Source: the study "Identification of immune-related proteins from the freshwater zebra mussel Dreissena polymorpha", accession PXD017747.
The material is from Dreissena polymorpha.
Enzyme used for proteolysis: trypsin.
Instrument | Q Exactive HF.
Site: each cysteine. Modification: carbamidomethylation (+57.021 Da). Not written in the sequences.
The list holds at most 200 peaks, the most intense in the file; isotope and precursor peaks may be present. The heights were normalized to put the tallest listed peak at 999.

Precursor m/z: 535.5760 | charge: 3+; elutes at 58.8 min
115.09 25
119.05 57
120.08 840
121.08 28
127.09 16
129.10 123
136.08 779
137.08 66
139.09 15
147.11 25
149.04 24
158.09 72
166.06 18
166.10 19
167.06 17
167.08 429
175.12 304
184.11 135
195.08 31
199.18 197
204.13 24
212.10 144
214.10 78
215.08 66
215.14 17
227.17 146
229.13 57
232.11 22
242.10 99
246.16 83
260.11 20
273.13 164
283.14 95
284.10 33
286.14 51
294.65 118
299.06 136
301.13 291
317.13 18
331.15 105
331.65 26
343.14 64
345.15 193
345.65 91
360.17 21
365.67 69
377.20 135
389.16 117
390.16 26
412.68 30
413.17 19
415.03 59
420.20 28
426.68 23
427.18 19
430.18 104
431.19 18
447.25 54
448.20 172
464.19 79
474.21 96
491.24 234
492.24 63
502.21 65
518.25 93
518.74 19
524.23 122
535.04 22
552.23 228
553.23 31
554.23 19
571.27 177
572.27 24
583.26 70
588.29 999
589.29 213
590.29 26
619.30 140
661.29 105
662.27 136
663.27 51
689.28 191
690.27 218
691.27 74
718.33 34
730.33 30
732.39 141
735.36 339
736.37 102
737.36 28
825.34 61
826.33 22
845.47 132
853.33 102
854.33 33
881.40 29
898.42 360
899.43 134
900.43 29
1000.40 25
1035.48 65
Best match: QMFYHYFPNMAR 99%
Modified residues: none
Error: -0.2 ppm
Share of listed intensity explained: 72%
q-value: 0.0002
Precursor neutral mass: 1603.706 Da
Order taken from the database: Q1-M2, F3-Y4
Annotated peaks:
120.08  Imm-F
121.08  Imm-F 13C
136.08  Imm-Y
137.08  Imm-Y 13C
158.09  y1-NH3
175.12  y1
184.11  int(PN-CO)
212.10  int(PN)
229.13  y2-NH3
232.11  a2
242.10  b2-H2O
246.16  y2
260.11  b2
273.13  int(YH-CO)
286.14  y5-NH3^2+
294.65  y5^2+
301.13  int(YH)
317.13  int(NMA)
343.14  int(PNM)
345.15  b5-H2O^2+
345.65  b5-H2O^2+ 13C
360.17  y3-NH3
377.20  y3
389.16  b3-H2O
426.68  b6-H2O^2+
427.18  b6-H2O^2+ 13C
448.20  int(FYH)
464.19  int(YHY)
474.21  y4-NH3
491.24  y4
492.24  y4 13C
518.25  y8^2+
518.74  y8^2+ 13C
552.23  b4-H2O
553.23  b4-H2O 13C
554.23  b4-H2O 13C2
571.27  y5-NH3
572.27  y5-NH3 13C
588.29  y5
589.29  y5 13C
590.29  y5 13C2
689.28  b5-H2O
690.27  b5-NH3
691.27  b5-NH3 13C
718.33  y6-NH3
735.36  y6
736.37  y6 13C
737.36  y6 13C2
853.33  b6-NH3
854.33  b6-NH3 13C
881.40  y7-NH3
898.42  y7
899.43  y7 13C
900.43  y7 13C2
1000.40  b7-NH3
1035.48  y8